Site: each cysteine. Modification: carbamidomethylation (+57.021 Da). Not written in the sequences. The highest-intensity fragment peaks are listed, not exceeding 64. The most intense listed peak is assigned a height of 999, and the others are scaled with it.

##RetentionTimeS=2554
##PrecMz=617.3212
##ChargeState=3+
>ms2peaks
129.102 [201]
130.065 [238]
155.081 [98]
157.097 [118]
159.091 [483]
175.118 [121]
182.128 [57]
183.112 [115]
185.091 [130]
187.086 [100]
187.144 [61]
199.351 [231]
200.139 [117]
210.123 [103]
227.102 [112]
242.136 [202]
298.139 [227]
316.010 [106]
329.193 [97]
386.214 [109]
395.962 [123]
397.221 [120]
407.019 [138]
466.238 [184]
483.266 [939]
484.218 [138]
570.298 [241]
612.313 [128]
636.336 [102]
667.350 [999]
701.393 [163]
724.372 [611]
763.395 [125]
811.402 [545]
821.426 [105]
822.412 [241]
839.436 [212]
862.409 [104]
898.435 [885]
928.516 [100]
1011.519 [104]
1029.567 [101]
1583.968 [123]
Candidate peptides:
#1 QVKPEAWLSSGPSPGPGR 99%
Molecular formula: C82H128N24O25; Theoretical neutral mass: 1848.9482 Da; Error: -3.5 ppm; Explained intensity: 76%; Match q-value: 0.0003; Measured neutral mass: 1848.942 Da
Interpreted peaks:
155.08 → internal GP
157.10 → internal PS-28
159.09 → imm. W
175.12 → y1
185.09 → internal PS
200.14 → a2
210.12 → b2-18
227.10 → internal PE
242.14 → y5^2
298.14 → internal PEA
329.19 → y3
386.21 → y4
466.24 → y5-17
483.27 → y5
484.22 → internal PEAW
570.30 → y6
636.34 → b6-17
667.35 → y7
724.37 → y8
811.40 → y9
821.43 → b7-18
822.41 → b7-17
839.44 → b7
898.44 → y10
1011.52 → y11

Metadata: Source organism: Bos taurus. The study asks how infection with the parasite Theileria annulata changes the protein cargo of extracellular vesicles released by host cells. EV were isolated from a bovine lymphosarcoma cell line (BL20) and the same line infected in vitro with T. annulata (TBL20), with six biological replicates each, and compared by label-free proteomics. The sample: strain: TBL20 (BL20 infected with Theileria annulata Hissar); material: extracellular vesicles from culture supernatant; treatment: Theileria annulata infection; time: 12 hours conditioning; medium: RPMI with 20% EV-depleted fetal calf serum; extract: ultracentrifugation EV pellet, tryptic digest. The proteins were cleaved with trypsin. The instrument used was Q Exactive.